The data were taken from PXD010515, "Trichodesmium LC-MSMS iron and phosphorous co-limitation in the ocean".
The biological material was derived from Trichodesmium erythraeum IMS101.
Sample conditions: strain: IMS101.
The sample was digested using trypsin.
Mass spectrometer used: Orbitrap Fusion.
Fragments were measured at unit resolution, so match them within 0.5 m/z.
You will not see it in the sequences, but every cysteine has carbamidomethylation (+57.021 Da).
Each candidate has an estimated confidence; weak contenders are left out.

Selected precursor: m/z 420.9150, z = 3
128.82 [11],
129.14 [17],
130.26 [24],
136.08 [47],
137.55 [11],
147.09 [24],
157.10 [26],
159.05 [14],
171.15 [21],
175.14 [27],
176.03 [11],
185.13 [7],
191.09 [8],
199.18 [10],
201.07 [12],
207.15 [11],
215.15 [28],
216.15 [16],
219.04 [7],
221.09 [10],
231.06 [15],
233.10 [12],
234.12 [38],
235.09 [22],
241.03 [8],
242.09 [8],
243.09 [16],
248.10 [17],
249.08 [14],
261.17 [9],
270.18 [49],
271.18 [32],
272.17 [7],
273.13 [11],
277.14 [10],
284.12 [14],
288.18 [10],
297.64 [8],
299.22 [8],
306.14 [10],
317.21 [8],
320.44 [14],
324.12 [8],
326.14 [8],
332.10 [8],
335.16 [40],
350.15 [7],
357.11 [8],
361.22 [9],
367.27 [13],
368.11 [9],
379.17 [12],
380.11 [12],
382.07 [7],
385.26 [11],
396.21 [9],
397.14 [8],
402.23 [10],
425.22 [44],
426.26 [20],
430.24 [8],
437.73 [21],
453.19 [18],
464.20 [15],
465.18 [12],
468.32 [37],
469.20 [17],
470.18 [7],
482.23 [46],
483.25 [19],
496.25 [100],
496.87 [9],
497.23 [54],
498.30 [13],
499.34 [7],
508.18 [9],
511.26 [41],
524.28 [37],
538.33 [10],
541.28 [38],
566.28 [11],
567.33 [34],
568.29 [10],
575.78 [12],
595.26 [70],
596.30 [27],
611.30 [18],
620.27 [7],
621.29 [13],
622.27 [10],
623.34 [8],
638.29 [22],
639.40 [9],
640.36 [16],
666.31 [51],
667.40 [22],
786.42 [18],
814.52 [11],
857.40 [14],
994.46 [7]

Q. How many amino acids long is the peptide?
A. 11 amino acid residues.

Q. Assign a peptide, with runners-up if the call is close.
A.
1. RIPEVAIFTSK (99%)

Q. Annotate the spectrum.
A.
  147.09 y1
  234.12 y2
  335.16 y3
  482.23 y4
  270.18 b2
  136.08 b2^2+
  367.27 b3
  350.15 b3-NH3
  464.20 y4-H2O or b8^2+
  496.25 b4 or y9^2+
  595.26 y5 or b5
  666.31 y6 or b6
  483.25 y4 M+1

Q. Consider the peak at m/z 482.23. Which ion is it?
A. Assignment for m/z 482.23: y4, i.e. the last 4 residues (FTSK), charge 1+.